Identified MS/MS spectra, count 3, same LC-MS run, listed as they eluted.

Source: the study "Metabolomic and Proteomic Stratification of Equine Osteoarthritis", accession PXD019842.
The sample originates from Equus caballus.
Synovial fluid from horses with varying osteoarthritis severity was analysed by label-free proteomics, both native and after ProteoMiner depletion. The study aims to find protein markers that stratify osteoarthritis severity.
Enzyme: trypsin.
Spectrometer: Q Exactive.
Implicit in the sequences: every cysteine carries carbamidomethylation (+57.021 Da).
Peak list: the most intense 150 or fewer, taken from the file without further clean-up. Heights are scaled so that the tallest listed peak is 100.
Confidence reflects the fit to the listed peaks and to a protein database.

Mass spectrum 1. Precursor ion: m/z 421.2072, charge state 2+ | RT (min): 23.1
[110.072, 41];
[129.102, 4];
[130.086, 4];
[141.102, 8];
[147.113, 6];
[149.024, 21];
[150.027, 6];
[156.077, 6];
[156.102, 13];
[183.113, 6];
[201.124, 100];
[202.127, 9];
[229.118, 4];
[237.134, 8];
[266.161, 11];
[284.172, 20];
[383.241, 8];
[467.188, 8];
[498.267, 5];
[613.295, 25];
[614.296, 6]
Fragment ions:
110.072	H immonium
129.102	y1-H2O
130.086	y1-NH3
147.113	y1
201.124	a2
202.127	a2 iso1
229.118	b2
237.134	int(VH)
266.161	y2-H2O
284.172	y2
383.241	y3
467.188	int(DDVH)
498.267	y4
613.295	y5
614.296	y5 iso1
Top hit: DIDDVHK 99%
Chemical formula: C35H56N10O14
Calculated monoisotopic mass: 840.3977 Da
Source protein: Secreted phosphoprotein 1 (SPP1, F7AYC1)

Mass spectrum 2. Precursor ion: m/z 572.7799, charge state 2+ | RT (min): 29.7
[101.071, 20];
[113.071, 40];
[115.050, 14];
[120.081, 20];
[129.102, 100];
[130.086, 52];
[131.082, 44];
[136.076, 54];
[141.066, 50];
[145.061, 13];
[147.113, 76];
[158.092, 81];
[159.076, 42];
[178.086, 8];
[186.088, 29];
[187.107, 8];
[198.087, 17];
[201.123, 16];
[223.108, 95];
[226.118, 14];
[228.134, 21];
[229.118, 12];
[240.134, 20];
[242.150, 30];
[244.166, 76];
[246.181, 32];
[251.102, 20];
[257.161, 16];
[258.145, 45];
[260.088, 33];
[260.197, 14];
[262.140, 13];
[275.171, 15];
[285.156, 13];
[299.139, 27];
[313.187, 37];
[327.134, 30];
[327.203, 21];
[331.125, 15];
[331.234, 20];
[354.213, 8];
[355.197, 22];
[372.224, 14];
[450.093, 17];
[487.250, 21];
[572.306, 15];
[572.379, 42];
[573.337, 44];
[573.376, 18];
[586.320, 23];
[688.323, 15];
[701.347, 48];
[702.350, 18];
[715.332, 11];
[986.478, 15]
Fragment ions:
101.071	Q immonium
129.102	y1-H2O
130.086	y1-NH3
131.082	a2
141.066	b2-H2O
147.113	y1
159.076	b2
198.087	b3-H2O
244.166	y2
260.088	int(SGD)
331.125	b4
354.213	y3-H2O
355.197	y3-NH3
372.224	y3
487.250	y4
586.320	y5
701.347	y6
702.350	y6 iso1
986.478	y9
Top hit: ASGDLDVDQPK 99%
Chemical formula: C47H77N13O20
Calculated monoisotopic mass: 1143.5408 Da
Source protein: Latent-transforming growth factor beta-binding protein 1 (LTBP1, F6W6E8)

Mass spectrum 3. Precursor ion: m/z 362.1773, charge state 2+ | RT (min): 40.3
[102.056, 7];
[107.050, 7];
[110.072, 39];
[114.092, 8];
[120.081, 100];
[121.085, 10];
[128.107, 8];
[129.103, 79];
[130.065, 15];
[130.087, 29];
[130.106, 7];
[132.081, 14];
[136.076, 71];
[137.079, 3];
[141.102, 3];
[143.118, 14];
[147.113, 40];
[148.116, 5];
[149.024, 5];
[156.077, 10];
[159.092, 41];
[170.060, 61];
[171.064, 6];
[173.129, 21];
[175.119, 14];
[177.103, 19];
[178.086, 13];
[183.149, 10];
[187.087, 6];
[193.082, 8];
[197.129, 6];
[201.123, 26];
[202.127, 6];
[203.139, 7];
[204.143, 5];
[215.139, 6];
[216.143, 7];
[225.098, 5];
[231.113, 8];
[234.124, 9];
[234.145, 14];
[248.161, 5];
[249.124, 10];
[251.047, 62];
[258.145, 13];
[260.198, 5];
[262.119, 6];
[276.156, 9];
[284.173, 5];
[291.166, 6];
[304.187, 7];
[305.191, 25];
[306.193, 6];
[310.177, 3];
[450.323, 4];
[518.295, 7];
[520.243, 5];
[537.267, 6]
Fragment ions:
173.129	a2
175.119	y1
201.123	b2
202.127	b2 iso1
225.098	y4-NH3^2
258.145	b3
262.119	y5^2
Top hit: TVGGSM[Oxidation]R 85%
Chemical formula: C27H50N10O11S
Calculated monoisotopic mass: 722.3381 Da
Source protein: F-box protein 42 (FBXO42, A0A9L0SFW1)